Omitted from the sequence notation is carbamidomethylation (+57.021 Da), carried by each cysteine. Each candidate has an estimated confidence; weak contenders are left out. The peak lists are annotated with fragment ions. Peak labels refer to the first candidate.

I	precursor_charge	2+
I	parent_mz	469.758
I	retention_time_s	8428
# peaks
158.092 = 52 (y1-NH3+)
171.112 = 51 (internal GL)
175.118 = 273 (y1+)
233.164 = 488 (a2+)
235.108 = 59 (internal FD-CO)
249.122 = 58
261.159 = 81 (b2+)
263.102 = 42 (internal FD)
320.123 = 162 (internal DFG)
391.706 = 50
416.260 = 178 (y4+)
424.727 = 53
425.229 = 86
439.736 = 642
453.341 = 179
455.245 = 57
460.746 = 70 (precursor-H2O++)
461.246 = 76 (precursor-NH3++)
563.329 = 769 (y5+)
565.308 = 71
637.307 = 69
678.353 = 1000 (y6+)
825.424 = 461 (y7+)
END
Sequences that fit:
  IFDFGLAR (near certain)
Chemical formula: C45H67N11O11; Intensity explained: 75%; Cleavages seen: 5 of 7; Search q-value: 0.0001; From protein: Protein kinase domain-containing protein (PA4673.15, C6JW53); Residues: 139-146; Observed mass: 937.501 Da; Order not shown by the fragments: G5-A7

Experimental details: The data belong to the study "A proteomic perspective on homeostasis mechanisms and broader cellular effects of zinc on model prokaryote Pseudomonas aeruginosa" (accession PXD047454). Sampled organism(s): Pseudomonas aeruginosa PAO1. Experimental condition: material: cells; medium: M9 minimal medium; time: 16 h (mid-log phase). Proteolysis was carried out with trypsin. The instrument in this experiment was Q Exactive.